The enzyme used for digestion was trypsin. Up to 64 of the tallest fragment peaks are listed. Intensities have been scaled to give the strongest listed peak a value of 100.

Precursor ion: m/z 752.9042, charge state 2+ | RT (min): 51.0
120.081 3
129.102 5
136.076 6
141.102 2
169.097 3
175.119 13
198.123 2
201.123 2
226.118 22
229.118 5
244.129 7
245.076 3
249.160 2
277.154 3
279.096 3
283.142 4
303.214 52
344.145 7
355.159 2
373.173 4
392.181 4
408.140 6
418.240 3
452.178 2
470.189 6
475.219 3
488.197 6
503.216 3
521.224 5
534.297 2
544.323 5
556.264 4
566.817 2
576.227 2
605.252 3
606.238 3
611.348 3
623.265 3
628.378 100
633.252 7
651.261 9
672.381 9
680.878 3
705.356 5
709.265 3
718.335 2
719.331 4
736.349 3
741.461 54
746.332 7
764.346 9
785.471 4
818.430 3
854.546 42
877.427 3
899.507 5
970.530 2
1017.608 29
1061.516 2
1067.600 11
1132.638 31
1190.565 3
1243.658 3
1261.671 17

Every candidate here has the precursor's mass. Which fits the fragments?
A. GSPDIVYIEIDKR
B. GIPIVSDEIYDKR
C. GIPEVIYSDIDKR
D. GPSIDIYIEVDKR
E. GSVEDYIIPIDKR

It is E, GSVEDYIIPIDKR. b and y ions with a match: 4 for A, 3 for B, 3 for C, 3 for D and 17 for E.

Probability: 99%
Fragment assignments:
- y5, 628.38
- y6, 741.46
- y2, 303.21
- y7, 854.55
- y9, 1132.64
- y8, 1017.61
- b3-H2O, 226.12
- y10, 1261.67
- y1, 175.12
- b6, 651.26
- b7, 764.35
- b6-H2O, 633.25
- int VED, 344.15
- b7-H2O, 746.33
- b3, 244.13
- b5, 488.20
- b5-H2O, 470.19
- int EDY, 408.14
- immonium Y, 136.08
- int VE, 229.12
- int EDYI, 521.22
- b4, 373.17
- int DYI, 392.18
- y5-NH3, 611.35
- y3, 418.24
- a7, 736.35
- a6, 623.27
- b8, 877.43
- int DY, 279.10
- y10-H2O, 1243.66
- y11++, 680.88
- int YI, 277.15
- int ED, 245.08
- int VE-CO, 201.12
- int YI-CO, 249.16
- y9++, 566.82
- b4-H2O, 355.16
Further peaks fit a co-eluting peptide: KYNDALLENEPANLQAANLR, charge 3, m/z 753.06; its peaks: y5 544.32, y6 672.38, b6 705.36, y8 899.51, y10 1067.60, b10 1190.57